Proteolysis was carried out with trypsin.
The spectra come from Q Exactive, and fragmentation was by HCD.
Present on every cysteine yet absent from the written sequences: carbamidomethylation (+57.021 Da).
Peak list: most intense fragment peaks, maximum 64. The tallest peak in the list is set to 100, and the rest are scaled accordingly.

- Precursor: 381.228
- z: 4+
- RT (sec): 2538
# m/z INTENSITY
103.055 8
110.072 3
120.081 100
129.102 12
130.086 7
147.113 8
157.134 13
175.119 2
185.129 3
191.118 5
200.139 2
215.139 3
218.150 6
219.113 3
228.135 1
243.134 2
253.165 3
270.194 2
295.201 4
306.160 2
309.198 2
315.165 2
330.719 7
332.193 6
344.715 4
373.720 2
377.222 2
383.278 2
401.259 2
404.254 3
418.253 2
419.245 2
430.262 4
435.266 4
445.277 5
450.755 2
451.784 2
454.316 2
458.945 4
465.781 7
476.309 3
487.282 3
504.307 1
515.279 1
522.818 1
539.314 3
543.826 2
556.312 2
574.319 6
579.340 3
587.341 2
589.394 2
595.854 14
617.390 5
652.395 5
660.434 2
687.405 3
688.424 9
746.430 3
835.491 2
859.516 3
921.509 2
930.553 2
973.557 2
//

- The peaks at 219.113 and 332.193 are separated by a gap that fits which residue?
  Between the peaks lies a gap of 113.080, matching leucine or isoleucine (L/I), for which the residue mass is 113.084.

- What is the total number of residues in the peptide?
  13 amino acid residues.

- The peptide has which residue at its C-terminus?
  Lysine, symbol K.

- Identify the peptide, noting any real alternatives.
  FALLRPHLEINAK (secure, 99%)

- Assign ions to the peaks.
  110.072 (immonium H), 120.081 (immonium F), 129.102 (y1-H2O), 130.086 (y1-NH3), 147.113 (y1), 157.134 (int(AL-CO)), 185.129 (int(AL)), 191.118 (a2), 200.139 (y2-H2O), 215.139 (int(LE-CO)), 218.150 (y2), 219.113 (b2), 228.135 (int(IN)), 243.134 (int(LE)), 270.194 (int(LR)), 315.165 (y3-NH3), 332.193 (b3), 383.278 (int(LLR)), 418.253 (b7++), 435.266 (y11+++), 445.277 (b4), 454.316 (int(ALLR)), 458.945 (y12+++), 465.781 (b8-H2O++), 504.307 (int(LRPH)), 539.314 (b9++), 556.312 (y5-H2O), 574.319 (y5), 587.341 (b10-NH3++), 595.854 (b10++), 652.395 (y11++), 687.405 (y6), 835.491 (b7), 921.509 (y8)

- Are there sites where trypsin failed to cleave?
  None were missed.

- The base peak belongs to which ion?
  m/z: 120.081 | Ion: immonium F | Description: the immonium ion of phenylalanine

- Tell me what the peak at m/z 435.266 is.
  The peak at m/z 435.266 is y11+++: the last 11 residues (LLRPHLEINAK), charge 3+.

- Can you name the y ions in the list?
  y1, y2, y5, y6, y8, y11 and y12.